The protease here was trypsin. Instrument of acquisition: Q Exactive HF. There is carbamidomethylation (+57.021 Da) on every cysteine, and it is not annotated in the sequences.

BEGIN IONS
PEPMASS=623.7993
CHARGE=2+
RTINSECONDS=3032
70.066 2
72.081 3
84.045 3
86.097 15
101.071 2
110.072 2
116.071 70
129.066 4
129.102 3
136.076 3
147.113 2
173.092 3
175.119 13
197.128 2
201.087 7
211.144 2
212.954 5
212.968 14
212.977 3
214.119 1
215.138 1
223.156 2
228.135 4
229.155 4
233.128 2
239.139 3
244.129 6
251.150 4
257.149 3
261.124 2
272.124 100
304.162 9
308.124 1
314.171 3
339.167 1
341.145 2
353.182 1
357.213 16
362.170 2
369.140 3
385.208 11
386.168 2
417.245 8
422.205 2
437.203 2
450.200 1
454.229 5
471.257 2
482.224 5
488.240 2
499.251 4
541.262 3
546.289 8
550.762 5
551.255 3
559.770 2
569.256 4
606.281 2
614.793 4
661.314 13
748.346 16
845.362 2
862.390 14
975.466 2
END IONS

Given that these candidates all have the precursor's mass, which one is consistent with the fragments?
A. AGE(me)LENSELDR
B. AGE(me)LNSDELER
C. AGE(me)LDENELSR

Chosen: B (AGE(me)LNSDELER). Count of matched b and y ions: 8 for A, 14 for B and 8 for C.

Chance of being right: 90%
Fragment matches:
immonium E-18	84.05
immonium L/I	86.10
a2	101.07
b2	129.07
internal GE(me)-28	173.09
y1	175.12
internal GE(me)	201.09
internal LN	228.14
internal E(me)L-28	229.16
internal E(me)L-18	239.14
a3	244.13
internal E(me)L	257.15
b3	272.12
y2	304.16
internal GE(me)L	314.17
a4	357.21
b4	385.21
y3	417.25
a5	471.26
b5-17	482.22
y8^2+	488.24
b5	499.25
y4	546.29
y9-18^2+	550.76
y9-17^2+	551.26
y9^2+	559.77
b6-17	569.26
precursor-18^2+	614.79
y5	661.31
y6	748.35
y7-17	845.36
y7	862.39
y8	975.47